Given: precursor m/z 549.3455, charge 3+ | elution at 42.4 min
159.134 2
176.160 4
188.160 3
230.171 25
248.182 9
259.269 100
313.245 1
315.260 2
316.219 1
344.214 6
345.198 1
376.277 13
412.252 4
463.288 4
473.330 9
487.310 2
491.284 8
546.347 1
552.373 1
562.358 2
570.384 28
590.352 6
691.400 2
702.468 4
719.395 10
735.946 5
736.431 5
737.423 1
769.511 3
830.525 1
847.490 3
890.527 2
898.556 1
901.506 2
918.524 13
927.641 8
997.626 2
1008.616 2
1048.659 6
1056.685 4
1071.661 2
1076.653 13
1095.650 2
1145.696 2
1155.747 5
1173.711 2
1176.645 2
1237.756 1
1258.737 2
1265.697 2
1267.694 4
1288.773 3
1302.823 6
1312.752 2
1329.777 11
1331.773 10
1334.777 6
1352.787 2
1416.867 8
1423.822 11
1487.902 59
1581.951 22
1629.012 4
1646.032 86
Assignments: 376.277 y1, 473.330 y2, 570.384 y3, 927.641 y4, 1056.685 y5, 1155.747 y6, 1302.823 y7, 344.214 b1, 491.284 b2, 590.352 b3, 719.395 b4, 1076.653 b5, 1173.711 b6, 552.373 y3-H2O, 316.219 a1, 463.288 a2, 562.358 a3, 691.400 a4, 1048.659 a5, 1646.032 p, 230.171 tag ion
Top hit: (tmt)-NFVEK(tmt)PPK(tmt) (very strong)
PTMs: a TMT 6/10/11-plex tag on the N-terminus, a TMT 6/10/11-plex tag on K5 and a TMT 6/10/11-plex tag on K8
Elemental formula: C69[13C]12H131N14[15N]3O18
Intensity explained: 43%
From protein: UTP--glucose-1-phosphate uridylyltransferase (gtaB, Q05852)
Protein positions: 187-194
Species: Bacillus subtilis

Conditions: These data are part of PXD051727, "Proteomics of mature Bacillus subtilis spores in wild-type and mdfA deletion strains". The sample was sourced from Bacillus subtilis PY79. Sample conditions: strain: PY79; material: mature spores; extract: high pH reversed-phase peptide fraction; fraction: 6. Peptides were produced with trypsin as the protease. The peptides were measured on Orbitrap Fusion.